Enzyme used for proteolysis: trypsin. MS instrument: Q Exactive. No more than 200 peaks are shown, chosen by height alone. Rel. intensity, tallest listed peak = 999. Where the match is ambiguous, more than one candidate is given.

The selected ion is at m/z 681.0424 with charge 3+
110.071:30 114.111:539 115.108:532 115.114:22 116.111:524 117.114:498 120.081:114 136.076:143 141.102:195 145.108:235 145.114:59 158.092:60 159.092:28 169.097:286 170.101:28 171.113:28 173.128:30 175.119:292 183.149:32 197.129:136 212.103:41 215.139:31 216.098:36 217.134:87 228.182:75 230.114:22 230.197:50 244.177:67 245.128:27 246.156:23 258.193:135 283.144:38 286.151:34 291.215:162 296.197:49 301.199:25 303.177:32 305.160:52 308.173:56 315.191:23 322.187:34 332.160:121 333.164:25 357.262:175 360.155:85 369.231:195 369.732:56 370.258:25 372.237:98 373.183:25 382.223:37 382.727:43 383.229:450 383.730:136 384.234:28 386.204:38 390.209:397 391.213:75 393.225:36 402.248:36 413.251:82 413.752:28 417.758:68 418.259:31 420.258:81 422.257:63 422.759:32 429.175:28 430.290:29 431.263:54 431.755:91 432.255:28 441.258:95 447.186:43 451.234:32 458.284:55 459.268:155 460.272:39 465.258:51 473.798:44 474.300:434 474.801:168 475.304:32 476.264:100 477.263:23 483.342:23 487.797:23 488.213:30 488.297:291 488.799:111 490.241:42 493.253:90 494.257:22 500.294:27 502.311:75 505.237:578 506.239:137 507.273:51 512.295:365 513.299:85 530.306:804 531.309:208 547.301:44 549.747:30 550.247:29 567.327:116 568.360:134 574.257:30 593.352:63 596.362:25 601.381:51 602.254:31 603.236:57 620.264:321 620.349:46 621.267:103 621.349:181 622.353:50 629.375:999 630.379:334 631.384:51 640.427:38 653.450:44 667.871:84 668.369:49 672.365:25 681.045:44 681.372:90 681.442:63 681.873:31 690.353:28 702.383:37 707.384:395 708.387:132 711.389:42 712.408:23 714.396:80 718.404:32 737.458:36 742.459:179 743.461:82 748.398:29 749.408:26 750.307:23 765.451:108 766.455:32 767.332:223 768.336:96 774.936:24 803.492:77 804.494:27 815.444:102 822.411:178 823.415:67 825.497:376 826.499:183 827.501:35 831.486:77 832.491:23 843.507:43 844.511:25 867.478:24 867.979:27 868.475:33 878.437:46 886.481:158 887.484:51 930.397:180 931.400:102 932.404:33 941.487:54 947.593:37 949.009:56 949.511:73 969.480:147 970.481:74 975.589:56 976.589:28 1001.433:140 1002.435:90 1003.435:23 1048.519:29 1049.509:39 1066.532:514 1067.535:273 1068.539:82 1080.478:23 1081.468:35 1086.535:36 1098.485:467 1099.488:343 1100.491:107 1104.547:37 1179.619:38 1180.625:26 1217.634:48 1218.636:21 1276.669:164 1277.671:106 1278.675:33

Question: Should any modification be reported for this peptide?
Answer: Yes, the peptide is modified: an iTRAQ 4-plex tag on the N-terminus and an iTRAQ 4-plex tag on K4.

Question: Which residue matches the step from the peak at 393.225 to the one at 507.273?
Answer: The observed gap, 114.048, agrees with the residue mass of asparagine (N), 114.043.

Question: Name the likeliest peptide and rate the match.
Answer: (+144.10)-YGQK(+144.10)PLPFDSLNAFR
Confidence in the match: 0.99

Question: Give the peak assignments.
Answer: 175.119 y1; 322.187 y2; 393.225 y3; 507.273 y4; 620.349 y5; 707.384 y6; 822.411 y7; 969.480 y8; 1066.532 y9; 1179.619 y10; 1276.669 y11; 774.936 y12²⁺; 867.478 y14²⁺; 308.173 b1; 493.253 b3; 765.451 b4; 383.229 b4²⁺; 431.755 b5²⁺; 975.589 b6; 488.297 b6²⁺; 667.871 b9²⁺; 711.389 b10²⁺; 158.092 y1-NH3; 305.160 y2-NH3; 490.241 y4-NH3; 690.353 y6-NH3; 1048.519 y9-H2O; 1049.509 y9-NH3; 702.383 b10-H2O²⁺; 465.258 a3; 737.458 a4; 947.593 a6; 681.045 prec³⁺; 360.155 int PFD; 386.204 int SLNA; 447.186 int PFDS; 458.284 int GQK(+144.10); 483.342 int K(+144.10)PL; 120.081 imm. F; 136.076 imm. Y; 145.108 tag ion; 114.111 tag reporter; 115.108 tag reporter; 115.114 tag reporter; 116.111 tag reporter; 117.114 tag reporter; 383.730 b4²⁺ M+1; 384.234 b4²⁺ M+2; 432.255 b5²⁺ M+1; 488.799 b6²⁺ M+1; 494.257 b3 M+1; 668.369 b9²⁺ M+1; 708.387 y6 M+1; 766.455 b4 M+1; 823.415 y7 M+1; 867.979 y14²⁺ M+1; 868.475 y14²⁺ M+2; 970.481 y8 M+1; 976.589 b6 M+1; 1067.535 y9 M+1; 1068.539 y9 M+2; 1180.625 y10 M+1; 1277.671 y11 M+1; 1278.675 y11 M+2

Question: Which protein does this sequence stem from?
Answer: Sperm microtubule inner protein 8 (Spmip8, Q6IMH0), residues 186 to 200.

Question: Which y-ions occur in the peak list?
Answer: y1, y2, y3, y4, y5, y6, y7, y8, y9, y10, y11, y12 and y14.